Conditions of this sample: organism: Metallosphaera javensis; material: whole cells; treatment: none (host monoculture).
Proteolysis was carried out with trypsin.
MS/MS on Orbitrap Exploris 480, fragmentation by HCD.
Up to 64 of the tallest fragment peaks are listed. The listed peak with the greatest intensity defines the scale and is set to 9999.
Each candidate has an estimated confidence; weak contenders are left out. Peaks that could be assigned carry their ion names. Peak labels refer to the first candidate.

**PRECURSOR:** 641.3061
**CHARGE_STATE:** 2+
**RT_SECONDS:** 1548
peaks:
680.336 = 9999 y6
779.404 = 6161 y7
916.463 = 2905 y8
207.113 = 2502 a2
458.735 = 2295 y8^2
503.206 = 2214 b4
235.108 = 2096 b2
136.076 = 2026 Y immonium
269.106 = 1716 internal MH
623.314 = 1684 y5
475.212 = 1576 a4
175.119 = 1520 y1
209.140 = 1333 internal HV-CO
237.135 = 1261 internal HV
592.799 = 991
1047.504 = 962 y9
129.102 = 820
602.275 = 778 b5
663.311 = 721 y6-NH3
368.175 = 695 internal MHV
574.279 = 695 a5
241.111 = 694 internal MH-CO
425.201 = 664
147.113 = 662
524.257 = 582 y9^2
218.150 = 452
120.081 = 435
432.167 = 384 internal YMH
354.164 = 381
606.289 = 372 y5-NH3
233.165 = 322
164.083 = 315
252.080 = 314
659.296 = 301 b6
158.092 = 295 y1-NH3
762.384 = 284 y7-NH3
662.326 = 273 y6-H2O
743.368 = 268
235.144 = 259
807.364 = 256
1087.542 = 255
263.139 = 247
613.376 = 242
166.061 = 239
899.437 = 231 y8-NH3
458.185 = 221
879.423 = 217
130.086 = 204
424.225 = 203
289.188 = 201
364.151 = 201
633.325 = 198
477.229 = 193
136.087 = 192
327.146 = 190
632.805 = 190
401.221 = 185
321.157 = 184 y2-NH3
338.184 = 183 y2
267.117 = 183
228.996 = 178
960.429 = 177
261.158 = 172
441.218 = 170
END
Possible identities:
#1 AYMHVGPSTYR	very high, 99%
Modified residues: none | Formula: C57H84N16O16S | Theoretical neutral mass: 1280.5972 Da | Error: +0.4 ppm | Cleavages seen: 7 of 10 | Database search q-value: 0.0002